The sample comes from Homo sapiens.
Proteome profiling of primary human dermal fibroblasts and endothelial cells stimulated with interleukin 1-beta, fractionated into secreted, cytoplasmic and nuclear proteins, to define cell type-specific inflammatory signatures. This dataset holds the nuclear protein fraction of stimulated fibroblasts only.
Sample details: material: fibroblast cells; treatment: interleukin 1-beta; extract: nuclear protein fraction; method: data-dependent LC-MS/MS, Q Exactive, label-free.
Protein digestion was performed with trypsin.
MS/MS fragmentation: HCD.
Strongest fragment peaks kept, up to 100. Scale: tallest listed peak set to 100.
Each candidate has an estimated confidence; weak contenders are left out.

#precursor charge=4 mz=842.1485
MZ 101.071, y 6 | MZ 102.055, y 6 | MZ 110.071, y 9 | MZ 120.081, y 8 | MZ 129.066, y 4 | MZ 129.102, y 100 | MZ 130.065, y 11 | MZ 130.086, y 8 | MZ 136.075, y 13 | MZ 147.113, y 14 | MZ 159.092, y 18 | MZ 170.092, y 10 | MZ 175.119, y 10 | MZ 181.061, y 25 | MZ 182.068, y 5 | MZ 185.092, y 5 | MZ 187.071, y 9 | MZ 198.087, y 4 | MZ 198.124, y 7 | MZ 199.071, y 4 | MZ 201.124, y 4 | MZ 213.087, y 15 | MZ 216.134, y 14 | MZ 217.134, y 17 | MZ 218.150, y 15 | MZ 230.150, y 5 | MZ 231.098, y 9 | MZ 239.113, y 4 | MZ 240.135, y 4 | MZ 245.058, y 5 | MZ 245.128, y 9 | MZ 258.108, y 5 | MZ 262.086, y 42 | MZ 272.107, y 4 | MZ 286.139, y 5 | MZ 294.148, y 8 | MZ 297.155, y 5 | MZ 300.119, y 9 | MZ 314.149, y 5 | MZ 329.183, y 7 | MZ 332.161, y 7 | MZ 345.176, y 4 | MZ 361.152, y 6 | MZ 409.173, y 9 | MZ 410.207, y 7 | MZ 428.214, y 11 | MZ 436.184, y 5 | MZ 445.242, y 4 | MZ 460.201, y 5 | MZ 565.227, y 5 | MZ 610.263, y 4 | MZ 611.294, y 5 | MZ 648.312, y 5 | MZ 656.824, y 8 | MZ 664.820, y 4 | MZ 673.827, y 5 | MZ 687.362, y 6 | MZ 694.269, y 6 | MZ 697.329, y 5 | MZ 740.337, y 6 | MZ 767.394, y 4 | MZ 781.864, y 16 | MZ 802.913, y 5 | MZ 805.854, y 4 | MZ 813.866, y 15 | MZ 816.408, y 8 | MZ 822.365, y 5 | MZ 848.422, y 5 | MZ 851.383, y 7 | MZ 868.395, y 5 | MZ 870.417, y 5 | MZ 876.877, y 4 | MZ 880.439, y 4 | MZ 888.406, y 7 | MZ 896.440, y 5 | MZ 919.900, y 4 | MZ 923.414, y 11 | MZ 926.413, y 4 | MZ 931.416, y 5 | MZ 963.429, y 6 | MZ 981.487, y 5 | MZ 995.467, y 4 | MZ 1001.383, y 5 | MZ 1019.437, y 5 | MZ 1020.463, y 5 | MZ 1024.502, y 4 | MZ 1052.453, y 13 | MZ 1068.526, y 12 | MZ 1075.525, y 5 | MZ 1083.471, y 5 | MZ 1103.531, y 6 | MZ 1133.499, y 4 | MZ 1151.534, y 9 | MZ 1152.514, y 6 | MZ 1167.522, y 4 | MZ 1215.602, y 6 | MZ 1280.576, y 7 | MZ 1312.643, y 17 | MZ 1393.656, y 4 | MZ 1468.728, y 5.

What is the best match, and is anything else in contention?
* RC(+57.02)KLEEM(+15.99)GFKDTDPDSKPFSLQETYEAK (high)

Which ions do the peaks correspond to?
101.071 -> imm(Q), 102.055 -> imm(E), 120.081 -> imm(F), 129.102 -> y_1-H2O, 130.086 -> y_1-NH3, 136.075 -> imm(Y), 147.113 -> y_1, 201.124 -> y_2-NH3, 218.150 -> y_2, 297.155 -> y_5-H2O^2+, 300.119 -> internal PDS, 314.149 -> internal PFS-H2O, 329.183 -> y_3-H2O, 332.161 -> internal PFS, 345.176 -> internal KDT, 428.214 -> b_3-NH3, 445.242 -> b_3, 460.201 -> internal KDTD, 611.294 -> y_5, 648.312 -> b_10^2+, 656.824 -> y_11^2+, 687.362 -> b_5, 697.329 -> b_11-NH3^2+, 740.337 -> y_6, 813.866 -> b_13^2+, 816.408 -> b_6, 851.383 -> y_7-NH3, 868.395 -> y_7, 870.417 -> y_15^2+, 919.900 -> b_15^2+, 963.429 -> b_7, 981.487 -> y_8, 1020.463 -> b_8, 1068.526 -> y_9, 1103.531 -> b_9-CH4SO, 1167.522 -> b_9, 1215.602 -> y_10, 1312.643 -> y_11
Probably co-isolated: NM(+15.99)VGAGEVDEDLEVETKEEC(+57.02)EK, charge 3, m/z 842.70; its peaks: 262.086 -> b_2, 361.152 -> b_3, 436.184 -> y_3, 565.227 -> y_4, 694.269 -> y_5, 822.365 -> y_6, 923.414 -> y_7, 1052.453 -> y_8, 1393.656 -> y_11